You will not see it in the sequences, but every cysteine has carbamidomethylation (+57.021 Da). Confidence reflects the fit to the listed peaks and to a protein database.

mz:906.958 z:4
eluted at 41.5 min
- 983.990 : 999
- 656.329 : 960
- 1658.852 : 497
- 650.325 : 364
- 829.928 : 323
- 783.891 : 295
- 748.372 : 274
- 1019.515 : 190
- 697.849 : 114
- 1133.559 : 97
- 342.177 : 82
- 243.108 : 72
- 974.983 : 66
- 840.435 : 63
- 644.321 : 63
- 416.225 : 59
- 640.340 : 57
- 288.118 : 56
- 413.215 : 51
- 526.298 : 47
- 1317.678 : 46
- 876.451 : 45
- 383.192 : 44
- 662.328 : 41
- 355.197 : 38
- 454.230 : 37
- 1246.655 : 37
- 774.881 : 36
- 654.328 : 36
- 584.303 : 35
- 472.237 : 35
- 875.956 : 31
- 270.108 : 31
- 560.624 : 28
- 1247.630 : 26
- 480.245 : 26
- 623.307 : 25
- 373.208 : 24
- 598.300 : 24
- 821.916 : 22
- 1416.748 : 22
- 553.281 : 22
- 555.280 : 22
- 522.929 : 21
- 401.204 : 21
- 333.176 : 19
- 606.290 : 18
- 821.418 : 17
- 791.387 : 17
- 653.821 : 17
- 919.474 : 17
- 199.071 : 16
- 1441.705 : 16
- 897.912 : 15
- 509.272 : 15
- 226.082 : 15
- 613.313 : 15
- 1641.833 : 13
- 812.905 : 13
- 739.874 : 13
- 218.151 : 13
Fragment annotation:
m/z 416.225: y(4)
m/z 553.281: y(5) +H
m/z 654.328: y(6) +T
m/z 791.387: y(7) +H
m/z 598.300: y(10)++ +QYL
m/z 662.328: y(11)++ +Q
m/z 697.849: y(12)++ +A
m/z 748.372: y(13)++ +T
m/z 783.891: y(14)++ +A
m/z 522.929: y(14)+++
m/z 840.435: y(15)++ +L
m/z 560.624: y(15)+++
m/z 875.956: y(16)++ +A
m/z 584.303: y(16)+++
m/z 919.474: y(17)++ +S
m/z 613.313: y(17)+++
m/z 983.990: y(18)++ +E
m/z 656.329: y(18)+++
m/z 1658.852: b(15)
m/z 829.928: b(15)++
m/z 653.821: y(11)-NH3++
m/z 774.881: y(14)-H2O++
m/z 974.983: y(18)-H2O++
m/z 1641.833: b(15)-NH3
m/z 821.418: b(15)-NH3++
m/z 270.108: internal ESA-H2O
m/z 288.118: internal ESA
m/z 401.204: internal ESAL
m/z 821.916: b(15)-NH3++ isotope
m/z 876.451: y(16)++ isotope
Top candidate: QVFLWIGAEANATEKESALATAQQYLHTHPSGR - fairly high, 90%
Modified residues: none
Formula: C161H246N46O50
Monoisotopic mass: 3623.8121 Da
Protein match: Advillin (AVIL, O75366)
Position in protein: 654-686
Organism: Homo sapiens
Measured neutral mass: 3623.803 Da

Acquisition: Taxonomy: Homo sapiens. The experiment used HCD for fragmentation.